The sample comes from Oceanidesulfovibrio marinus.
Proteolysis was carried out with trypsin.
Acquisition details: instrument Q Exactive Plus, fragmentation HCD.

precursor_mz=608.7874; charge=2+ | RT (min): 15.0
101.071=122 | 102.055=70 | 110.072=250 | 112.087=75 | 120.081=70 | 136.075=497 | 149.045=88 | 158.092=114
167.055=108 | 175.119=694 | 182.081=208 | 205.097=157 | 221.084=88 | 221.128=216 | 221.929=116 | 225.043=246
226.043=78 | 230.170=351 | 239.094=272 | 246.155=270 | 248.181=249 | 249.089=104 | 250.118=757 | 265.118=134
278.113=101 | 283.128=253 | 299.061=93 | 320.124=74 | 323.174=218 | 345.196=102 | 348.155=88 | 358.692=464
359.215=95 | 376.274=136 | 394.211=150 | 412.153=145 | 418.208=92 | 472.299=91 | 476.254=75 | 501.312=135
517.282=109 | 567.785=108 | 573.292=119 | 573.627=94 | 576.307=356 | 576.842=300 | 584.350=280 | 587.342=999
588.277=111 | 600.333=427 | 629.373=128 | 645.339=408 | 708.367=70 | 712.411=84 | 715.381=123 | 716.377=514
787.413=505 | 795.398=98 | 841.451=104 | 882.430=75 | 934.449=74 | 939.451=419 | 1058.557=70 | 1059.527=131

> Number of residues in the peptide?
9 residues long.

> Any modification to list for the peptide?
Yes. Present: a TMT 6/10/11-plex tag on the N-terminus and oxidation on M7.

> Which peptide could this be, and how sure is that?
[+229.1629]-ESAQAAM[+15.9949]TY
Chance of being right: 99%
Not ruled out: -

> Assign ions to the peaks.
182.081 -> y1, 283.128 -> y2, 359.215 -> b1, 517.282 -> b3, 645.339 -> b4, 716.377 -> b5, 787.413 -> b6, 934.449 -> b7, 265.118 -> y2-H2O, 412.153 -> y3-H2O, 320.124 -> internal AM[+15.9949]T, 101.071 -> immonium Q, 102.055 -> immonium E, 136.075 -> immonium Y, 230.170 -> tag ion

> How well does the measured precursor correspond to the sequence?
The mass error is -3.4 ppm, as the calculated m/z is 608.7895.